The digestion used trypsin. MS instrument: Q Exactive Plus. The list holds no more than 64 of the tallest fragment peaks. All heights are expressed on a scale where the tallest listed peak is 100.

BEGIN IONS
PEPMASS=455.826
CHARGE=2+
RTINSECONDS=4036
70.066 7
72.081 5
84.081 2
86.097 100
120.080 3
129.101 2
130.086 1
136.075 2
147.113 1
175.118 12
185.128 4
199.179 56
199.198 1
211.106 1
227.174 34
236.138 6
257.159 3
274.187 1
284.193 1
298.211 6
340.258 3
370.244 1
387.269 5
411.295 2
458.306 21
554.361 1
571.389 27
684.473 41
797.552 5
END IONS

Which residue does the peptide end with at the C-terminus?
That is arginine (R).

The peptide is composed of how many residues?
The peptide has 8 residues.

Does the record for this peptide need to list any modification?
No.

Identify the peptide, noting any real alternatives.
1) LLLLALVR (confidence 0.99)

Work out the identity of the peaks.
175.118 → y(1)
274.187 → y(2)
387.269 → y(3)
458.306 → y(4)
571.389 → y(5)
684.473 → y(6)
797.552 → y(7)
227.174 → b(2)
340.258 → b(3)
257.159 → y(2)-17
370.244 → y(3)-17
554.361 → y(5)-17
199.179 → a(2)
185.128 → internal LA
284.193 → internal ALV
298.211 → internal LLA
411.295 → internal LLLA
72.081 → immonium V
86.097 → immonium L/I

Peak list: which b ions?
b2 and b3.